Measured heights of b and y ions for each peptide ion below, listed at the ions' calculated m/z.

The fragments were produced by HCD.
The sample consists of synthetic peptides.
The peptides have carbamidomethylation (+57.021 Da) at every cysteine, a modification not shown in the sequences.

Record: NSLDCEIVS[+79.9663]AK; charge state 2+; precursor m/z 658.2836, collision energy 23
m/z = 147.113 ab = 8 ion = y1
m/z = 202.082 ab = 46 ion = b2
m/z = 218.150 ab = 5 ion = y2
m/z = 315.166 ab = 38 ion = b3
m/z = 385.148 ab = 53 ion = y3
m/z = 430.193 ab = 13 ion = b4
m/z = 484.217 ab = 13 ion = y4
m/z = 501.204 ab = 7 ion = y8++
m/z = 557.746 ab = 24 ion = y9++
m/z = 597.301 ab = 11 ion = y5
m/z = 601.262 ab = 27 ion = y10++
m/z = 719.266 ab = 9 ion = b6
m/z = 726.343 ab = 11 ion = y6
m/z = 832.351 ab = 12 ion = b7
m/z = 886.374 ab = 27 ion = y7
m/z = 931.419 ab = 11 ion = b8
m/z = 1001.401 ab = 100 ion = y8
m/z = 1114.485 ab = 52 ion = y9

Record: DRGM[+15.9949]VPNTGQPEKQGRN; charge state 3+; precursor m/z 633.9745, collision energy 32
m/z = 272.135 ab = 2 ion = b2
m/z = 301.672 ab = 4 ion = y5++
m/z = 336.660 ab = 2 ion = b6++
m/z = 346.183 ab = 6 ion = y3
m/z = 393.682 ab = 4 ion = b7++
m/z = 414.720 ab = 71 ion = y7++
m/z = 444.206 ab = 17 ion = b8++
m/z = 472.716 ab = 12 ion = b9++
m/z = 474.242 ab = 12 ion = y4
m/z = 476.192 ab = 6 ion = b4
m/z = 507.260 ab = 4 ion = y9++
m/z = 536.746 ab = 2 ion = b10++
m/z = 557.784 ab = 6 ion = y10++
m/z = 575.261 ab = 54 ion = b5
m/z = 602.337 ab = 17 ion = y5
m/z = 663.331 ab = 12 ion = y12++
m/z = 731.379 ab = 8 ion = y6
m/z = 786.356 ab = 17 ion = b7
m/z = 828.432 ab = 100 ion = y7
m/z = 887.404 ab = 4 ion = b8
m/z = 944.425 ab = 17 ion = b9
m/z = 956.491 ab = 4 ion = y8
m/z = 1013.512 ab = 6 ion = y9
m/z = 1072.484 ab = 19 ion = b10

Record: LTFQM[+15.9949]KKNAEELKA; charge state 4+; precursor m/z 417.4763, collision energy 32
m/z = 215.139 ab = 31 ion = b2
m/z = 218.150 ab = 100 ion = y2
m/z = 331.234 ab = 40 ion = y3
m/z = 435.899 ab = 4 ion = y11+++
m/z = 451.751 ab = 7 ion = y8++
m/z = 460.277 ab = 19 ion = y4
m/z = 484.922 ab = 55 ion = y12+++
m/z = 490.266 ab = 7 ion = b4
m/z = 504.271 ab = 9 ion = b8++
m/z = 515.798 ab = 9 ion = y9++
m/z = 518.605 ab = 47 ion = y13+++
m/z = 539.789 ab = 3 ion = b9++
m/z = 589.319 ab = 46 ion = y5
m/z = 604.311 ab = 21 ion = b10++
m/z = 653.345 ab = 19 ion = y11++
m/z = 660.356 ab = 22 ion = y6
m/z = 668.832 ab = 11 ion = b11++
m/z = 726.879 ab = 12 ion = y12++
m/z = 774.399 ab = 16 ion = y7
m/z = 902.494 ab = 9 ion = y8
m/z = 1007.534 ab = 11 ion = b8
m/z = 1030.589 ab = 5 ion = y9

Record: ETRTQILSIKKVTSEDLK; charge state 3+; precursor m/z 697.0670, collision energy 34
m/z = 147.113 ab = 98 ion = y1
m/z = 260.197 ab = 100 ion = y2
m/z = 375.224 ab = 11 ion = y3
m/z = 387.199 ab = 11 ion = b3
m/z = 524.306 ab = 18 ion = y9++
m/z = 591.298 ab = 11 ion = y5
m/z = 616.305 ab = 21 ion = b5
m/z = 649.893 ab = 25 ion = b11++
m/z = 692.346 ab = 30 ion = y6
m/z = 699.427 ab = 20 ion = b12++
m/z = 729.389 ab = 32 ion = b6
m/z = 791.415 ab = 45 ion = y7
m/z = 842.473 ab = 21 ion = b7
m/z = 915.502 ab = 41 ion = b16++
m/z = 919.509 ab = 39 ion = y8
m/z = 929.505 ab = 45 ion = b8
m/z = 1042.589 ab = 41 ion = b9
m/z = 1047.604 ab = 14 ion = y9
m/z = 1170.684 ab = 14 ion = b10

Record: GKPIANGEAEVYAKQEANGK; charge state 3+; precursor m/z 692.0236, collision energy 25
m/z = 186.124 ab = 36 ion = b2
m/z = 804.387 ab = 9 ion = y15++
m/z = 839.905 ab = 27 ion = y16++
m/z = 896.447 ab = 5 ion = y17++
m/z = 944.974 ab = 100 ion = y18++

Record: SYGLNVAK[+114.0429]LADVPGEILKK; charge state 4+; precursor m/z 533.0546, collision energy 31
m/z = 147.113 ab = 6 ion = y1
m/z = 251.103 ab = 20 ion = b2
m/z = 275.208 ab = 5 ion = y2
m/z = 308.124 ab = 10 ion = b3
m/z = 388.292 ab = 5 ion = y3
m/z = 392.750 ab = 95 ion = y7++
m/z = 421.208 ab = 1 ion = b4
m/z = 442.284 ab = 10 ion = y8++
m/z = 474.251 ab = 1 ion = b8++
m/z = 475.621 ab = 2 ion = y12+++
m/z = 499.300 ab = 3 ion = y13+++
m/z = 499.798 ab = 3 ion = y9++
m/z = 501.376 ab = 4 ion = y4
m/z = 535.251 ab = 3 ion = b5
m/z = 535.316 ab = 10 ion = y10++
m/z = 570.337 ab = 4 ion = y15+++
m/z = 591.858 ab = 11 ion = y11++
m/z = 608.031 ab = 3 ion = y16+++
m/z = 623.825 ab = 1 ion = b11++
m/z = 627.039 ab = 7 ion = y17+++
m/z = 630.419 ab = 3 ion = y5
m/z = 634.320 ab = 7 ion = b6
m/z = 681.393 ab = 3 ion = y18+++
m/z = 687.440 ab = 21 ion = y6
m/z = 705.357 ab = 3 ion = b7
m/z = 712.927 ab = 15 ion = y12++
m/z = 748.446 ab = 32 ion = y13++
m/z = 784.493 ab = 100 ion = y7
m/z = 797.980 ab = 13 ion = y14++
m/z = 855.001 ab = 18 ion = y15++
m/z = 883.561 ab = 8 ion = y8
m/z = 947.495 ab = 3 ion = b8
m/z = 998.588 ab = 10 ion = y9
m/z = 1069.625 ab = 8 ion = y10
m/z = 1182.709 ab = 3 ion = y11

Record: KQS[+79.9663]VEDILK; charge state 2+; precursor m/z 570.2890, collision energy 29
m/z = 147.113 ab = 100 ion = y1
m/z = 257.161 ab = 32 ion = b2
m/z = 260.197 ab = 52 ion = y2
m/z = 373.281 ab = 49 ion = y3
m/z = 424.159 ab = 5 ion = b3
m/z = 442.212 ab = 4 ion = y7++
m/z = 488.308 ab = 20 ion = y4
m/z = 506.242 ab = 11 ion = y8++
m/z = 617.350 ab = 25 ion = y5
m/z = 652.270 ab = 10 ion = b5
m/z = 716.419 ab = 34 ion = y6
m/z = 767.297 ab = 49 ion = b6
m/z = 880.381 ab = 56 ion = b7
m/z = 883.417 ab = 35 ion = y7
m/z = 993.465 ab = 39 ion = b8
m/z = 1011.476 ab = 9 ion = y8

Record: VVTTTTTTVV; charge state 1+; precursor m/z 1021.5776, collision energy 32
m/z = 199.144 ab = 77 ion = b2
m/z = 217.155 ab = 12 ion = y2
m/z = 300.192 ab = 100 ion = b3
m/z = 318.202 ab = 6 ion = y3
m/z = 401.239 ab = 67 ion = b4
m/z = 419.250 ab = 4 ion = y4
m/z = 502.287 ab = 65 ion = b5
m/z = 520.298 ab = 6 ion = y5
m/z = 603.335 ab = 46 ion = b6
m/z = 704.383 ab = 8 ion = b7
m/z = 805.430 ab = 8 ion = b8

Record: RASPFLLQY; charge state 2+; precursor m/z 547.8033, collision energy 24
m/z = 182.081 ab = 26 ion = y1
m/z = 310.140 ab = 37 ion = y2
m/z = 315.178 ab = 4 ion = b3
m/z = 336.695 ab = 21 ion = b6++
m/z = 393.237 ab = 61 ion = b7++
m/z = 423.224 ab = 10 ion = y3
m/z = 457.266 ab = 11 ion = b8++
m/z = 536.308 ab = 2 ion = y4
m/z = 559.299 ab = 19 ion = b5
m/z = 672.383 ab = 100 ion = b6
m/z = 780.429 ab = 2 ion = y6
m/z = 785.467 ab = 70 ion = b7
m/z = 913.525 ab = 29 ion = b8

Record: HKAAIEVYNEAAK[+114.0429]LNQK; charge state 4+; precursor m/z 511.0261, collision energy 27
m/z = 147.113 ab = 20 ion = y1
m/z = 261.163 ab = 17 ion = b5++
m/z = 266.161 ab = 7 ion = b2
m/z = 275.171 ab = 13 ion = y2
m/z = 325.685 ab = 28 ion = b6++
m/z = 372.722 ab = 23 ion = y5++
m/z = 375.219 ab = 37 ion = b7++
m/z = 385.865 ab = 15 ion = b10+++
m/z = 389.214 ab = 47 ion = y3
m/z = 408.235 ab = 42 ion = b4
m/z = 443.759 ab = 10 ion = y7++
m/z = 456.751 ab = 15 ion = b8++
m/z = 502.298 ab = 80 ion = y4
m/z = 508.280 ab = 11 ion = y8++
m/z = 513.772 ab = 56 ion = b9++
m/z = 521.319 ab = 17 ion = b5
m/z = 565.302 ab = 24 ion = y9++
m/z = 578.293 ab = 100 ion = b10++
m/z = 613.812 ab = 41 ion = b11++
m/z = 646.833 ab = 44 ion = y10++
m/z = 649.330 ab = 21 ion = b12++
m/z = 650.362 ab = 37 ion = b6
m/z = 696.367 ab = 32 ion = y11++
m/z = 744.436 ab = 60 ion = y5
m/z = 749.430 ab = 28 ion = b7
m/z = 760.889 ab = 15 ion = y12++
m/z = 815.473 ab = 89 ion = y6
m/z = 886.510 ab = 36 ion = y7
m/z = 912.494 ab = 15 ion = b8
m/z = 1015.553 ab = 11 ion = y8
m/z = 1026.537 ab = 7 ion = b9
m/z = 1129.596 ab = 5 ion = y9

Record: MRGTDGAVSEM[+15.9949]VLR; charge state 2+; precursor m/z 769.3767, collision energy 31
m/z = 175.119 ab = 27 ion = y1
m/z = 288.149 ab = 13 ion = b2
m/z = 288.203 ab = 2 ion = y2
m/z = 387.271 ab = 2 ion = y3
m/z = 446.218 ab = 2 ion = b4
m/z = 489.258 ab = 3 ion = y9++
m/z = 534.307 ab = 4 ion = y4
m/z = 561.245 ab = 100 ion = b5
m/z = 576.245 ab = 5 ion = b11++
m/z = 663.349 ab = 4 ion = y5
m/z = 689.304 ab = 3 ion = b7
m/z = 750.381 ab = 4 ion = y6
m/z = 788.372 ab = 8 ion = b8
m/z = 849.450 ab = 4 ion = y7
m/z = 875.404 ab = 3 ion = b9
m/z = 920.487 ab = 2 ion = y8
m/z = 977.508 ab = 37 ion = y9
m/z = 1004.447 ab = 16 ion = b10
m/z = 1092.535 ab = 3 ion = y10
m/z = 1250.604 ab = 13 ion = y12
m/z = 1363.634 ab = 6 ion = b13

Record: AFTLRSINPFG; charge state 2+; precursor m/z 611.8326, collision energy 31
m/z = 219.113 ab = 7 ion = b2
m/z = 223.108 ab = 5 ion = y2
m/z = 320.160 ab = 46 ion = y3
m/z = 434.203 ab = 4 ion = y4
m/z = 452.256 ab = 9 ion = y8++
m/z = 500.782 ab = 12 ion = b9++
m/z = 589.346 ab = 3 ion = b5
m/z = 676.378 ab = 3 ion = b6
m/z = 789.462 ab = 11 ion = b7
m/z = 790.421 ab = 9 ion = y7
m/z = 903.505 ab = 100 ion = y8
m/z = 1004.552 ab = 11 ion = y9

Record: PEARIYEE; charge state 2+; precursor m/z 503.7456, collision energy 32
m/z = 148.060 ab = 26 ion = y1
m/z = 227.103 ab = 15 ion = b2
m/z = 277.103 ab = 5 ion = y2
m/z = 284.166 ab = 4 ion = b5++
m/z = 365.698 ab = 9 ion = b6++
m/z = 430.219 ab = 23 ion = b7++
m/z = 454.241 ab = 17 ion = b4
m/z = 567.325 ab = 11 ion = b5
m/z = 709.352 ab = 6 ion = y5
m/z = 730.388 ab = 23 ion = b6
m/z = 780.389 ab = 72 ion = y6
m/z = 859.431 ab = 20 ion = b7
m/z = 909.431 ab = 100 ion = y7